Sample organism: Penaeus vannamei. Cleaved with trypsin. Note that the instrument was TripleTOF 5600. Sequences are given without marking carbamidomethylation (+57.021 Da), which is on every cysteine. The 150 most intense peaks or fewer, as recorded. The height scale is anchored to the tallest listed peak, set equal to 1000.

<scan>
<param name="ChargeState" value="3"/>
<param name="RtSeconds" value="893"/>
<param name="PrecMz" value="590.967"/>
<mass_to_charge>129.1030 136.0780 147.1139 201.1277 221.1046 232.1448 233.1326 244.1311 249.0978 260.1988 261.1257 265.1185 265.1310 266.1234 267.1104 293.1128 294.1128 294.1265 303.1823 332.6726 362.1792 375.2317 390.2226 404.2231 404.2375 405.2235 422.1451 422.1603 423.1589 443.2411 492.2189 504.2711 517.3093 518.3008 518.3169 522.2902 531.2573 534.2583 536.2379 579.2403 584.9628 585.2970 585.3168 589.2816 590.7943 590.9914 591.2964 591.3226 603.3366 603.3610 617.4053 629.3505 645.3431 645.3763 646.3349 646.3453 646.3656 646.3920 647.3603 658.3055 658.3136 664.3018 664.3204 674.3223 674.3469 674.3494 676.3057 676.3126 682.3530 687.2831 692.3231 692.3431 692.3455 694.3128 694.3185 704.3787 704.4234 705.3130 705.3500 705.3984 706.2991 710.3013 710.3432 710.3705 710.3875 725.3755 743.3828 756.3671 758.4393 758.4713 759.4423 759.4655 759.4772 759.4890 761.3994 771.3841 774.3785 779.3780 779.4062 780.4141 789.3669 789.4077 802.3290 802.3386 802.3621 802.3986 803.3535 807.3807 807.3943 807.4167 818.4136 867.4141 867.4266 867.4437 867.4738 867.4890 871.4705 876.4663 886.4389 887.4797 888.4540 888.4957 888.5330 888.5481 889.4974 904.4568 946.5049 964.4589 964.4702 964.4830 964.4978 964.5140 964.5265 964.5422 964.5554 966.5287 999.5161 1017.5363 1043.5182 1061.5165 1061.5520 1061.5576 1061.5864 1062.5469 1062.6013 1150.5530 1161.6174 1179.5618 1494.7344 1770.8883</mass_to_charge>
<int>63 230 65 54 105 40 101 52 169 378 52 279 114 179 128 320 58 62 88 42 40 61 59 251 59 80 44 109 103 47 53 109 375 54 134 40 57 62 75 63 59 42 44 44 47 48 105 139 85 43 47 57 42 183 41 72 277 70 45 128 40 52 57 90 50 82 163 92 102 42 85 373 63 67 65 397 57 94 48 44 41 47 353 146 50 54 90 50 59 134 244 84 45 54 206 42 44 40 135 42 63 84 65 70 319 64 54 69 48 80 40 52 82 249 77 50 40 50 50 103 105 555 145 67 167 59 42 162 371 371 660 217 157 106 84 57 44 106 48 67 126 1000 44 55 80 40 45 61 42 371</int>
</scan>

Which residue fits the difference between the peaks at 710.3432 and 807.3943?
The step is 97.0511; proline (P) has residue mass 97.0528 and matches it.

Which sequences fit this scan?
EHKDSLPPYTVEDLK
Certainty: very strong

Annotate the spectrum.
964.4978: y8 | 704.3787: y6 | 260.1988: y2 | 692.3431: b6-H2O | 1770.8883: prec | 710.3432: b6 | 867.4437: y7 | 136.0780: Imm-Y | 249.0978: b2-H2O | 779.4062: a7 | 267.1104: b2 | 1061.5520: y9 | 504.2711: y4 | 682.3530: a6 | 705.3130: int. PYTVED | 603.3366: y5 | 147.1139: y1 | 129.1030: y1-H2O | 534.2583: b9^2 | 375.2317: y3 | 584.9628: prec-H2O^3 | 904.4568: b8 | 1062.5469: y9 iso1 | 492.2189: b4-H2O | 756.3671: b13^2 | 886.4389: b8-H2O | 807.3943: b7 | 585.3168: y5-H2O | 946.5049: y8-H2O | 585.2970: prec-H2O^3 iso1 | 780.4141: a7 iso1 | 1150.5530: b10-H2O

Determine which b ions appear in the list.
b2, b6, b7, b8, b9 and b13.